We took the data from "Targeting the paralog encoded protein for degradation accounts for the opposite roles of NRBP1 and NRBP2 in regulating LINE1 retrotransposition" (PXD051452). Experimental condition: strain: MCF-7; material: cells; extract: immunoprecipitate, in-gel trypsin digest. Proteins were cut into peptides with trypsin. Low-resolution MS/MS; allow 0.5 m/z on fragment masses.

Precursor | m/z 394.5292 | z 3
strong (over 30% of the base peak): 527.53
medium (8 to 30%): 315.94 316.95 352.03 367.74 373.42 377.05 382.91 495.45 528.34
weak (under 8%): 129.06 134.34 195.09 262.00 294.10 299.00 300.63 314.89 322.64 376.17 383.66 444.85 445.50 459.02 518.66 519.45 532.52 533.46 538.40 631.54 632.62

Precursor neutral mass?
Taking the proton mass 1.00728 off the m/z and then multiplying by 3 gives 1180.566 Da.

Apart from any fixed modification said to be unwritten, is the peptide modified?
Yes, the peptide bears oxidation on M9.

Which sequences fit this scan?
KHGLAHDEM[Oxidation]K
Confidence: 98%

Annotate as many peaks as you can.
y1-H2O (129.06) | y2 (294.10) | b6++ (322.64) | y9+++ (352.03) | y6++ (373.42) | b8++ (444.85) | y8++ (459.02) | y9++ (527.53) | y4 (538.40)

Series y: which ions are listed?
y2, y4, y6, y8 and y9.

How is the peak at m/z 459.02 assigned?
m/z 459.02, ion y8++, the last 8 residues (GLAHDEMK), charge 2+.

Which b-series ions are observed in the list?
b6 and b8.

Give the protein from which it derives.
Thyroid hormone receptor-associated protein 3 (THRAP3, Q9Y2W1), residues 688 to 697.